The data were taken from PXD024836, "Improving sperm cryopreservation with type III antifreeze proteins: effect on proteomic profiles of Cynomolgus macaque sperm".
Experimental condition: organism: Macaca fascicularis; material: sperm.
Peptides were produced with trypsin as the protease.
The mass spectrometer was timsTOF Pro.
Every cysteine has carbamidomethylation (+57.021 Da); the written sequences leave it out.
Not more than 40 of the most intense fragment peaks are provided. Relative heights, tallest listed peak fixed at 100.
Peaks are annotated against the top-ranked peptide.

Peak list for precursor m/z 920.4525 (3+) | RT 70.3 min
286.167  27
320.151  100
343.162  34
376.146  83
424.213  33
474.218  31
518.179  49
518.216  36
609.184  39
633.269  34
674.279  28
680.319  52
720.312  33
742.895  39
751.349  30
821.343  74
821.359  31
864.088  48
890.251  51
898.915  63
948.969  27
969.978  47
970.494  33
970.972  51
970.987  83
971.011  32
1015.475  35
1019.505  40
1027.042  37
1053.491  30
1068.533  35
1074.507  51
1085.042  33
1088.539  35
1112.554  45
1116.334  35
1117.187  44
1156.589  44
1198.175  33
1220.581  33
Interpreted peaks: 680.319 is y6, 751.349 is y7 +A, 742.895 is y13++, 969.978 is y18++, 1112.554 is y21++ +GDL, 1220.581 is y23++ +ES, 320.151 is b3 +TAF, 821.359 is b8, 474.218 is y4-H2O, 424.213 is y8-NH3++, 1088.539 is y10-H2O, 518.216 is b5-H2O
Best candidate: TAFESGDLPQAASHLQELLASTESTR
Match probability: 0.60
Close rivals: none close